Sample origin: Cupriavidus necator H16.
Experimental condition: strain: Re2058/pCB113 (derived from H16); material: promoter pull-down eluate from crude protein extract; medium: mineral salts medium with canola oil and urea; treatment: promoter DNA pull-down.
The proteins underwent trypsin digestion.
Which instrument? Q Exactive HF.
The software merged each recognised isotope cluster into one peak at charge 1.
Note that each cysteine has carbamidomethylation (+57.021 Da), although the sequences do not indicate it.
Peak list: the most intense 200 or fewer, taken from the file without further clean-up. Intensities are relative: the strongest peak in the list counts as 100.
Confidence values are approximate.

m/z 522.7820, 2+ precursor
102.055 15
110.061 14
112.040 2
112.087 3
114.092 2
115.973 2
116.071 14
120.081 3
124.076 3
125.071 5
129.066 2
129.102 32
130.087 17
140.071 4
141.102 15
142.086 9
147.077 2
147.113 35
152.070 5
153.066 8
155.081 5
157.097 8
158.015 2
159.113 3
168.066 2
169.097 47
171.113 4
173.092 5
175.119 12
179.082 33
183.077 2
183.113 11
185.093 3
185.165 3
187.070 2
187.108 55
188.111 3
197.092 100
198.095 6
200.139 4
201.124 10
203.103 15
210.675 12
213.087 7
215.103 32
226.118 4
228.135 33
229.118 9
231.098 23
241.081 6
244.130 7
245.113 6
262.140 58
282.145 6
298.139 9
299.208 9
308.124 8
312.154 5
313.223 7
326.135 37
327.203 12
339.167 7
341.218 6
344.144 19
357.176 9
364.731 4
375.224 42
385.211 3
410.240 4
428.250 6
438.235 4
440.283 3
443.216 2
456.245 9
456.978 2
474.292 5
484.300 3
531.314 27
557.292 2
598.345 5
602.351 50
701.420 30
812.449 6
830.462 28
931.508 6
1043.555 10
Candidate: [+42.0106]-ATEVAGVIDK
Confidence: 0.90
Lower-ranked matches: none close
Modifications: acetylation on the N-terminus
Monoisotopic mass: 1043.5499 Da
Mass error: -0.4 ppm
Backbone bonds with an ion: 9 of 9
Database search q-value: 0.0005
Residues the ladder does not order: none
Identified fragments: [(197.092, "b2-H2O"), (262.140, "y2"), (187.108, "a2"), (602.351, "y6"), (375.224, "y3"), (326.135, "b3-H2O"), (147.113, "y1"), (228.135, "internal VAG"), (129.102, "y1-H2O"), (215.103, "b2"), (701.420, "y7"), (830.462, "y8"), (531.314, "y5"), (231.098, "internal TE"), (344.144, "b3"), (130.087, "y1-NH3"), (102.055, "immonium E"), (203.103, "internal TE-CO"), (327.203, "internal VAGV"), (201.124, "internal EV-CO"), (229.118, "internal EV"), (357.176, "internal EVAG"), (157.097, "internal GV"), (244.130, "y2-H2O"), (213.087, "internal TE-H2O"), (341.218, "internal AGVI"), (931.508, "y9"), (245.113, "y2-NH3"), (198.095, "b2-H2O isotope"), (812.449, "y8-H2O"), (474.292, "y4"), (171.113, "internal VA"), (385.211, "internal GVID"), (188.111, "a2 isotope"), (443.216, "b4"), (129.066, "internal AG")]